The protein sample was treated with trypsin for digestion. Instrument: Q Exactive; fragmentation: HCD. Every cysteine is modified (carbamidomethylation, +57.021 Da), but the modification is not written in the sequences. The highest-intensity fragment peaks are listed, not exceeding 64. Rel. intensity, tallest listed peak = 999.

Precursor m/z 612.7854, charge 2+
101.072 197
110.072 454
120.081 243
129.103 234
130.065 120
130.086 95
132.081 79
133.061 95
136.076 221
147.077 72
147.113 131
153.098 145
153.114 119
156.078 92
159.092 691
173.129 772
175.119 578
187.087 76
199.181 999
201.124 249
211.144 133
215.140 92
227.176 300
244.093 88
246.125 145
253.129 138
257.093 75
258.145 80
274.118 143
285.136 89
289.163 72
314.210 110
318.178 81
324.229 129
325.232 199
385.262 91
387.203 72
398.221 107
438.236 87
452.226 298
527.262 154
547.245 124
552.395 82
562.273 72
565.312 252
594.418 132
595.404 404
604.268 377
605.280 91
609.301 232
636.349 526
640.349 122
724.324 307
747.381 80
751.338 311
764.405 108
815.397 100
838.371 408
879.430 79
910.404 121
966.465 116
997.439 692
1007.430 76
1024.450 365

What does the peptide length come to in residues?
12 residues in total.

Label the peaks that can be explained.
147.113 = y(1) +K | 318.178 = y(3) +NG | 547.245 = y(6) +GGD | 604.268 = y(7) +G | 751.338 = y(8) +F | 838.371 = y(9) +S | 1024.450 = y(10) +W | 201.124 = b(2) +TV | 387.203 = b(3) +W | 129.103 = y(1)-H2O | 130.086 = y(1)-NH3 | 1007.430 = y(10)-NH3 | 173.129 = a(2) | 120.081 = F immonium | 159.092 = W immonium

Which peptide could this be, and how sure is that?
TVWSFGGGDNGK
Confidence in the match: 0.99

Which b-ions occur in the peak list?
b2 and b3.